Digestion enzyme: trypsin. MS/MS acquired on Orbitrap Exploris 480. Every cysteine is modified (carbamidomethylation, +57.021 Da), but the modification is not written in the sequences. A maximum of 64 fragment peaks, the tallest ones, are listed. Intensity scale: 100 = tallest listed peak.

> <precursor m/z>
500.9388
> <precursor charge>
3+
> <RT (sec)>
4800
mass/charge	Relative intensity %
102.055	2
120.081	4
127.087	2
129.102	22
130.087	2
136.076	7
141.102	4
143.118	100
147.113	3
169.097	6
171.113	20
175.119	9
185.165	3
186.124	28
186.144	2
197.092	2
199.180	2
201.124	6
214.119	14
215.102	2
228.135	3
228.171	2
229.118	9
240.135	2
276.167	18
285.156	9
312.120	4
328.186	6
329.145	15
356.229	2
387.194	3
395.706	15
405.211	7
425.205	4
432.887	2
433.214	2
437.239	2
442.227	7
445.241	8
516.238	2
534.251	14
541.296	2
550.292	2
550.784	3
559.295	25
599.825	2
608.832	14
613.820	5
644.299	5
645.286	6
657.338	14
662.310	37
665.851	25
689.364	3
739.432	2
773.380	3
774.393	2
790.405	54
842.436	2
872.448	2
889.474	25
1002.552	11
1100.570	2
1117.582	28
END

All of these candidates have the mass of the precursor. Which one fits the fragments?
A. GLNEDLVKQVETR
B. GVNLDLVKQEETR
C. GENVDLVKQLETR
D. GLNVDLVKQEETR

Candidate D, GLNVDLVKQEETR.

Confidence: firm, 99%
Peak annotations: [(143.118, "a2"), (790.405, "y6"), (662.310, "y5"), (186.124, "internal-NV-CO"), (1117.582, "y9"), (559.295, "y9++"), (889.474, "y7"), (665.851, "y11++"), (171.113, "b2"), (276.167, "y2"), (329.145, "internal-NVD"), (395.706, "y6++"), (214.119, "internal-NV"), (657.338, "y11-NH3++"), (608.832, "y10++"), (534.251, "y4"), (1002.552, "y8"), (175.119, "y1"), (229.118, "internal-DL"), (285.156, "b3"), (445.241, "y7++"), (405.211, "y3"), (442.227, "internal-LNVD"), (328.186, "internal-VDL"), (201.124, "internal-DL-CO"), (645.286, "y5-NH3"), (644.299, "y5-H2O"), (550.784, "y9-NH3++"), (773.380, "y6-NH3"), (228.135, "internal-LN"), (228.171, "internal-VK"), (872.448, "y7-NH3"), (550.292, "y9-H2O++"), (599.825, "y10-H2O++"), (215.102, "internal-VD"), (356.229, "internal-VKQ"), (102.055, "immonium E"), (516.238, "y4-H2O")]